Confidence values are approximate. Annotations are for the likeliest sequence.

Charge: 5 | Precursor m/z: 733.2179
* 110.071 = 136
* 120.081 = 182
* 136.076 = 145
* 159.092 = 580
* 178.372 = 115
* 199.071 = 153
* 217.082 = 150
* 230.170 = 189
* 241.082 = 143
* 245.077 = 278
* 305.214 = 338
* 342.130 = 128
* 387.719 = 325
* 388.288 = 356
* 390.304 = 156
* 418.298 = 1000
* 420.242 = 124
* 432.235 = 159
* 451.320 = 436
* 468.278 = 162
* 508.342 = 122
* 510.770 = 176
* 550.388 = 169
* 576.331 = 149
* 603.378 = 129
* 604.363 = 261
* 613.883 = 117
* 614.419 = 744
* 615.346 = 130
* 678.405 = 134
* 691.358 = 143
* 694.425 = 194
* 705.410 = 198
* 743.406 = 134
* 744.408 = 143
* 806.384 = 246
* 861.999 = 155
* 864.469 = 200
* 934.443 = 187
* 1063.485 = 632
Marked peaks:
- y1+ +K[+304.2071], 451.320
- y2+ +V, 550.388
- y5++ +K[+304.2071]ED, 613.883
- y6++ +E, 678.405
- y9++ +DQE, 864.469
- b1+ +[+304.2071]-I, 418.298
- b3+ +PV, 614.419
- b7++, 694.425
- b10++ +YTA, 861.999
- a1+, 390.304
- int. PED, 342.130
- immonium Y, 136.076
- tag ion, 305.214
Sequences that fit: {"[+304.2071]-IPVPEDK[+304.2071]YTALVDQEEK[+304.2071]EDVK[+304.2071]": "high, 90%"}
Modifications: a TMTpro tag on the N-terminus, a TMTpro tag on K7, a TMTpro tag on K17 and a TMTpro tag on K21
Molecular formula: C140[13C]28H273N29[15N]8O51
Monoisotopic mass: 3661.0608 Da
Bonds covered: 9 of 20
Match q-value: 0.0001
Taxon: Mus musculus

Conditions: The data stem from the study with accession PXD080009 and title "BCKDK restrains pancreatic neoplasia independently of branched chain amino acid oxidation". Species sampled: Mus musculus. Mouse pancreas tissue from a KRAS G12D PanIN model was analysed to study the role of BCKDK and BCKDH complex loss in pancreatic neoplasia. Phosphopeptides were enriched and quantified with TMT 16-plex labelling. Conditions of this sample: material: pancreas tissue; extract: phosphopeptide enrichment (Fe-NTA). The enzyme used for digestion was trypsin. Spectra were recorded on Orbitrap Fusion Lumos using HCD fragmentation.